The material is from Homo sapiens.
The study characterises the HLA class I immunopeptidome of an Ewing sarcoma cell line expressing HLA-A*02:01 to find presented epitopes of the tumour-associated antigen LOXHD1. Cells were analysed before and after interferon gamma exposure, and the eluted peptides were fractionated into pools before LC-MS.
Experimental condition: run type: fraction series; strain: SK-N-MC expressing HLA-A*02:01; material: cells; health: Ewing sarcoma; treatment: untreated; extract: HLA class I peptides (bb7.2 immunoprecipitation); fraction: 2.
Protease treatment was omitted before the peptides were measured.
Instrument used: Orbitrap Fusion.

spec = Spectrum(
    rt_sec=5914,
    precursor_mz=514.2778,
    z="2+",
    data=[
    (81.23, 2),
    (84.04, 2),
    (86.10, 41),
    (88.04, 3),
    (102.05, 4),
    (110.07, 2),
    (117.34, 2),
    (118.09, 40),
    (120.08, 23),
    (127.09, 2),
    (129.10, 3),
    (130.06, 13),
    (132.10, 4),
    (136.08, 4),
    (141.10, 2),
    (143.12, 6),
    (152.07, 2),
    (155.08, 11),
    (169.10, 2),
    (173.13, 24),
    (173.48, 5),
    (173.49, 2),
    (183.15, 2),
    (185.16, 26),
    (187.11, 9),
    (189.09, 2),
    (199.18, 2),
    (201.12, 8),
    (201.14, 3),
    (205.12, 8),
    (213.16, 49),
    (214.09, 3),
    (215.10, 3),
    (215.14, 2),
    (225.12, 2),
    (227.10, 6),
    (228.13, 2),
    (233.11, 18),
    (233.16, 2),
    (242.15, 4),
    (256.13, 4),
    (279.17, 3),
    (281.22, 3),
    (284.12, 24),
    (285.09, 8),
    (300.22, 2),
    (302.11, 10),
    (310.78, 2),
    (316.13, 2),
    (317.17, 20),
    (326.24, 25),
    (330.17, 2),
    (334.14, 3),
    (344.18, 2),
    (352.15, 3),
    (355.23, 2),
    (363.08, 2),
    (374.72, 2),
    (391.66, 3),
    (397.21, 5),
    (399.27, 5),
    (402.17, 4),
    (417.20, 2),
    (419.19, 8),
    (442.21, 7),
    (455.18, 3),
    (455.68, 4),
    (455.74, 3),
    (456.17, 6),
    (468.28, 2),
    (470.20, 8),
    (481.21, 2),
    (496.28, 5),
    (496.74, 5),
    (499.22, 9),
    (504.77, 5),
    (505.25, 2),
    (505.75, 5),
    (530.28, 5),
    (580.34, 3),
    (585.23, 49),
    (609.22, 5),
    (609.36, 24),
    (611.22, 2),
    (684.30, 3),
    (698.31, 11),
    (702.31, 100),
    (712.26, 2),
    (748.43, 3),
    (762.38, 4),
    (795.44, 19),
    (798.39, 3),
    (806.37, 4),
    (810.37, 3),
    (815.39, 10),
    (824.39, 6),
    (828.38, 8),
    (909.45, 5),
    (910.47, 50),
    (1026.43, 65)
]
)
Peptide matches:
1. VLLPGEWDV	99%
Calculated mass: 1026.5386 Da | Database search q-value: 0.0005 | Taxon: Homo sapiens
Fragment ions:
| m/z | ion |
|---|---|
| 84.04 | imm E-H2O |
| 86.10 | imm L/I |
| 88.04 | imm D |
| 102.05 | imm E |
| 118.09 | y1 |
| 127.09 | int(PG-CO) |
| 155.08 | int(PG) |
| 185.16 | a2 |
| 213.16 | b2 |
| 215.10 | y2-H2O |
| 233.11 | y2 |
| 284.12 | int(PGE) |
| 302.11 | int(WD) |
| 316.13 | int(EW) |
| 326.24 | b3 |
| 397.21 | int(LPGE) |
| 419.19 | y3 |
| 470.20 | int(PGEW) |
| 585.23 | int(PGEWD) |
| 609.36 | b6 |
| 684.30 | y6-H2O |
| 702.31 | y6 |
| 795.44 | b7 |
| 815.39 | y7 |
| 910.47 | b8 |